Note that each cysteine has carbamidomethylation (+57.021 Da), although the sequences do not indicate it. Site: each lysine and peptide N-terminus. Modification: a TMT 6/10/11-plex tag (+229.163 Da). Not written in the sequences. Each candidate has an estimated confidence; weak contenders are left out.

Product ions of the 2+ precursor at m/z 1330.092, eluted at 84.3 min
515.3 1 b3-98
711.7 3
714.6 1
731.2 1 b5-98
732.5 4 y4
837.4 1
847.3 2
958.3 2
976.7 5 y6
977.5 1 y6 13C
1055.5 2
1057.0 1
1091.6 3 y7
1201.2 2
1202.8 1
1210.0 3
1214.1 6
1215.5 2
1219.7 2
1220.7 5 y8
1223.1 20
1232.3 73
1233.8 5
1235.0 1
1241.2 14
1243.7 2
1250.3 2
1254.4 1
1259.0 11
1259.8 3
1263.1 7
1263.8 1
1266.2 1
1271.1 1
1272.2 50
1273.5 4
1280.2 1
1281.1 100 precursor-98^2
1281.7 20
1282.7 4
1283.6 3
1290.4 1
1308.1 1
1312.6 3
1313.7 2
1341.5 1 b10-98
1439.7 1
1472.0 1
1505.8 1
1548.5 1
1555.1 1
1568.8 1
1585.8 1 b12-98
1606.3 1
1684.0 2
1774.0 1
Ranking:
1) ESS(ph)EST(ph)NTTIEDEDTKVR	0.15
2) ESS(ph)ESTNT(ph)TIEDEDTKVR	0.15
3) ES(ph)SESTNT(ph)TIEDEDTKVR	0.10
4) ES(ph)SEST(ph)NTTIEDEDTKVR	0.10
5) something else	0.50
Too few site-determining ions to place the modification firmly.
Neutral mass: 2658.169 Da

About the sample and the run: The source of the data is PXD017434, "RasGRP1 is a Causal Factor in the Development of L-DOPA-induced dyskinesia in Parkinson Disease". The sample material stems from Mus musculus. The sample: material: striatum; treatment: L-DOPA; extract: phosphopeptide enrichment (Fe-NTA). The digest was prepared with trypsin. Setup: Orbitrap Fusion, CID. The fragment scans are low resolution (about ±0.5 m/z).